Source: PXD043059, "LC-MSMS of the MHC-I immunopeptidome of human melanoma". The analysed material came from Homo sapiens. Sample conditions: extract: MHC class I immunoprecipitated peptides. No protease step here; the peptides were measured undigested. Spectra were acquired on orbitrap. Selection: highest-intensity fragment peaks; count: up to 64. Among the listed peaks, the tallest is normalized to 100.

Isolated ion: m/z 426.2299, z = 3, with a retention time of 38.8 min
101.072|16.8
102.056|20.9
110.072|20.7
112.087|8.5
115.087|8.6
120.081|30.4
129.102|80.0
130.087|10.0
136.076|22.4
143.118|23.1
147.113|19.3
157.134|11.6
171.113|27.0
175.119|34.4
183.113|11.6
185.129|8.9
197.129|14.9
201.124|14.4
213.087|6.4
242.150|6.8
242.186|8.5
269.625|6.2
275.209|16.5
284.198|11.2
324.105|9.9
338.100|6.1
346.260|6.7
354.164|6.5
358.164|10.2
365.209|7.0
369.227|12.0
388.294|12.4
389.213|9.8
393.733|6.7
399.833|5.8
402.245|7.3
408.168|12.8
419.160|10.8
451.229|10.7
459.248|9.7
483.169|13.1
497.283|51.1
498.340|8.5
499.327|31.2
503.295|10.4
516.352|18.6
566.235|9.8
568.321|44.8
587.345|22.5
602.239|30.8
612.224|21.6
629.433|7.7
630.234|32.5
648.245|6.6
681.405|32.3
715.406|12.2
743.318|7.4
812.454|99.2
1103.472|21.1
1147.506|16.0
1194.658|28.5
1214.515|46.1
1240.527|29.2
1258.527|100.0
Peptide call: EM[Oxidation]HSFIQIKK (99%)
Mods: oxidation on M2
Error: +2.6 ppm
Share of listed intensity explained: 28%
Backbone bonds with an ion: 5 of 9
Protein: Gamma-interferon-inducible protein 16 (IFI16, Q16666)
Species: Homo sapiens
Precursor neutral mass: 1275.668 Da
Fragment annotation: {"147.113": "y1", "275.209": "y2", "388.294": "y3", "516.352": "y4", "629.433": "y5", "648.245": "b5", "129.102": "y1-H2O", "130.087": "y1-NH3", "498.340": "y4-H2O", "499.327": "y4-NH3", "213.087": "b2-CH4SO", "483.169": "b4-H2O", "630.234": "b5-H2O", "743.318": "b6-H2O", "102.056": "a1", "101.072": "imm Q", "110.072": "imm H", "120.081": "imm F"}